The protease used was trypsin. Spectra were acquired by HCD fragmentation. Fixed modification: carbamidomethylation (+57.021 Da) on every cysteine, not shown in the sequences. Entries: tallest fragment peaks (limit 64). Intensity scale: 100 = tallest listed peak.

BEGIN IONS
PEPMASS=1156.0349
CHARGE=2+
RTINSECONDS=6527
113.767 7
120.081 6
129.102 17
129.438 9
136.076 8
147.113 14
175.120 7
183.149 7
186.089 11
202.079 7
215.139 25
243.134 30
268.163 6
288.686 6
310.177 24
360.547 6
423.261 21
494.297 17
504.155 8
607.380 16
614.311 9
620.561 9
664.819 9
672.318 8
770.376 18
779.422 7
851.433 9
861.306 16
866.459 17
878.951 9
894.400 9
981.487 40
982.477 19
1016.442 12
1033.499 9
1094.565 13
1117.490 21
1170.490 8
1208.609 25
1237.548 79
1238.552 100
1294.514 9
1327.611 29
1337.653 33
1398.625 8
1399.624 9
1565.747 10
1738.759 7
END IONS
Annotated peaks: [(147.113, "y1 +K"), (310.177, "y2 +Y"), (423.261, "y3 +L"), (494.297, "y4 +A"), (607.380, "y5 +L"), (779.422, "y7 +GD"), (866.459, "y8 +S"), (981.487, "y9 +D"), (1094.565, "y10 +I"), (1208.609, "y11 +N"), (1337.653, "y12 +E"), (1565.747, "y14 +DL"), (243.134, "b2 +LE"), (861.306, "b8"), (129.102, "y1-H2O"), (215.139, "a2"), (136.076, "Y immonium")]
Proposed sequence: LEADDSDDLENIDSGDLALYK, 90%
Chemical formula: C97H151N23O42
Mass error: +7.2 ppm
Backbone bonds with an ion: 14 of 20
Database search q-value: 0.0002
Observed mass: 2310.055 Da
Residues the ladder does not order: L1-E2, A3-D7, G15-D16